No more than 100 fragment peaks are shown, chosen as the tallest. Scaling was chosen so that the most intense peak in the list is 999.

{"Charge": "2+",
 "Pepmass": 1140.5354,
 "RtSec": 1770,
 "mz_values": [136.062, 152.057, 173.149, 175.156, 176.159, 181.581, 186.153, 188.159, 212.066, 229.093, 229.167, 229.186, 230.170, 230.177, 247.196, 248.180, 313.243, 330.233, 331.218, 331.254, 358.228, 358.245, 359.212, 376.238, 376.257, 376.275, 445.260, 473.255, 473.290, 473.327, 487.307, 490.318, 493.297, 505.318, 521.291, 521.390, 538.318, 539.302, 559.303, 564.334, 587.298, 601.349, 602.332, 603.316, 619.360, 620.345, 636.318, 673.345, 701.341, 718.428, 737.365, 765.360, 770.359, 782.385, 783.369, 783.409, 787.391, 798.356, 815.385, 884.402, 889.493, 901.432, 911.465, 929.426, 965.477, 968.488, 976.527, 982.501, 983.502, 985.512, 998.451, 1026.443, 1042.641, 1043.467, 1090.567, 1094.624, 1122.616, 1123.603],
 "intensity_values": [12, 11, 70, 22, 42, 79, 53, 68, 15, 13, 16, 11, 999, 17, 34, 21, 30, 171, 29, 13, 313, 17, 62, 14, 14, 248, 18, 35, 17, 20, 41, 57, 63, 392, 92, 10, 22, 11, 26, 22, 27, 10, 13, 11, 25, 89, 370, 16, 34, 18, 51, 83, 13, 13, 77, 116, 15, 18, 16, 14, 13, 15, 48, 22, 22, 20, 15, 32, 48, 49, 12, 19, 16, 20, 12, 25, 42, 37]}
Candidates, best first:
  [+229.1629]-ENNNNNNM[+15.9949]NSGNVENK[+229.1629] [confident]
Mods: a TMT 6/10/11-plex tag on the N-terminus, oxidation on M8 and a TMT 6/10/11-plex tag on K16; Molecular formula: C83[13C]8H148N28[15N]2O36S; Calculated mass: 2279.0602 Da; Intensity explained: 38%; Species: Plasmodium falciparum
Peak identities: {"y1": 376.275, "y2": 490.318, "y3": 619.360, "y4": 718.428, "y6": 889.493, "y7": 976.527, "y8": 1090.567, "b1": 359.212, "b2": 473.255, "b3": 587.298, "b4": 701.341, "b5": 815.385, "b6": 929.426, "b7": 1043.467, "y2-NH3": 473.290, "y3-H2O": 601.349, "y3-NH3": 602.332, "b5-NH3": 798.356, "b7-NH3": 1026.443, "a1": 331.218, "a2": 445.260, "a3": 559.303, "a4": 673.345, "a5": 787.391, "a6": 901.432, "whole tag": 230.170}

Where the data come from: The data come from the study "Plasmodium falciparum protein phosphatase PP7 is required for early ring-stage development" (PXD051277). The sample is from Plasmodium falciparum 3D7. Sample conditions: strain: 3D7 DiCre PP7-HA:loxP; material: schizonts (saponin-lysed parasite pellet); medium: RPMI 1640 with Albumax II in human erythrocytes; extract: SMOAC phosphopeptide enrichment, basic reversed-phase fractionation; tmt channels: vehicle (DMSO) vs rapamycin-induced PP7 disruption, 5 each; fraction: fraction 4. Digestion of the proteins employed trypsin. Peptides were fragmented with HCD and the spectra were recorded on Orbitrap Eclipse.